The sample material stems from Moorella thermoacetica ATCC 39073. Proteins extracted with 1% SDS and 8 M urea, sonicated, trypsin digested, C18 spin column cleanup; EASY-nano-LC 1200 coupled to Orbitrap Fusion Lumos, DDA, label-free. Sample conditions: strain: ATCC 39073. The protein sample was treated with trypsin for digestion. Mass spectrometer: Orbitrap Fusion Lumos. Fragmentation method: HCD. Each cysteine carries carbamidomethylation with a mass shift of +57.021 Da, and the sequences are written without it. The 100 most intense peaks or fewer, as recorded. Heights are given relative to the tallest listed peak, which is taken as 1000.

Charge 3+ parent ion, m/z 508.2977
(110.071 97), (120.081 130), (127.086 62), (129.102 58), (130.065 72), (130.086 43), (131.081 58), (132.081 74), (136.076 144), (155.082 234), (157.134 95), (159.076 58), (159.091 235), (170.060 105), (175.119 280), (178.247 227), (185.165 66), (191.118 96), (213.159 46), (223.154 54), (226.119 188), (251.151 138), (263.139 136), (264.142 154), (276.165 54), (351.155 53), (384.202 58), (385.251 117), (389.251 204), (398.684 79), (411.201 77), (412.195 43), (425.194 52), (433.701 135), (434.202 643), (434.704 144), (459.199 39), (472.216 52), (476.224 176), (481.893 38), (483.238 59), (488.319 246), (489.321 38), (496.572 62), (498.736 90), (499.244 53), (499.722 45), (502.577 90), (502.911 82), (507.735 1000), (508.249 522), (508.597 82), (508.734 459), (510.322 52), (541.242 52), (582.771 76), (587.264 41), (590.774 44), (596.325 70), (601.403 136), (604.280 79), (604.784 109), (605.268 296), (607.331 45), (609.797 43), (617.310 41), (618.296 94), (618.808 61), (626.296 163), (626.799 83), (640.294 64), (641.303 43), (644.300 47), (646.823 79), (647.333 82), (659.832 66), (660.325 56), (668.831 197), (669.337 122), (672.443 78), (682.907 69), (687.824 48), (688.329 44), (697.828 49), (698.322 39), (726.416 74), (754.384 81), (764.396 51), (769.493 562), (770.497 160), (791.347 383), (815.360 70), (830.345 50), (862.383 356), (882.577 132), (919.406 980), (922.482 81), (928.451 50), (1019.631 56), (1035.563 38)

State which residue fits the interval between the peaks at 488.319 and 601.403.
A residue mass of 113.084, that of leucine or isoleucine (L/I), matches the observed gap of 113.084.

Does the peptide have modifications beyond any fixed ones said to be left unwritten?
No, nothing to report.

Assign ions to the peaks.
- y1 +R, 175.119
- y2 +T, 276.165
- y3 +L, 389.251
- y4 +V, 488.319
- y5 +L, 601.403
- y6 +A, 672.443
- y7 +P, 769.493
- y7²⁺, 385.251
- y8 +L, 882.577
- y9 +H, 1019.631
- y9²⁺, 510.322
- y12²⁺ +TML, 682.907
- y13²⁺ +S, 726.416
- b2 +AS, 159.076
- b7, 754.384
- b9 +PA, 922.482
- b10 +L, 1035.563
- a2, 131.081
- int TMLH, 483.238
- Imm-H, 110.071
- y4 M+1, 489.321
- y7 M+1, 770.497

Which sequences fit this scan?
1) ASTMLHLPALVLTR (prob. 0.99)

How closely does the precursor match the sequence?
m/z calculated: 508.2973. Resulting error: +0.8 ppm.

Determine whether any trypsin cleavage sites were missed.
It has none.